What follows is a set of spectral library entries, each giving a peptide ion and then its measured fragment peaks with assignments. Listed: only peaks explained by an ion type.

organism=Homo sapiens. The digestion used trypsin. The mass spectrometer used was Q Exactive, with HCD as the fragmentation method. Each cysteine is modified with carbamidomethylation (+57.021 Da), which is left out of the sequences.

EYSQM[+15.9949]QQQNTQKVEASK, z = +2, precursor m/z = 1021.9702
129.102 : 100% "y1-H2O"
130.086 : 34% "y1-NH3"
136.075 : 38% "imm(Y)"
147.112 : 43% "y1"
198.087 : 21% "int. SQ-H2O"
216.097 : 50% "int. SQ"
216.133 : 19% "y2-H2O"
234.144 : 85% "y2"
265.117 : 75% "a2"
275.102 : 24% "b2-H2O"
276.102 : 35% "int. QM[+15.9949]"
293.114 : 21% "b2"
305.182 : 70% "y3"
362.133 : 32% "b3-H2O"
404.157 : 19% "int. QM[+15.9949]Q"
416.213 : 22% "y4-H2O"
434.224 : 75% "y4"
533.293 : 40% "y5"
661.388 : 30% "y6"
875.926 : 20% "y15 2+"
1012.966 : 56% "prec-H2O 2+"
1115.577 : 20% "y10-NH3"
1132.592 : 29% "y10"
1243.630 : 23% "y11-NH3"
1260.653 : 21% "y11"
1388.720 : 21% "y12"
Assignment confidence: 99%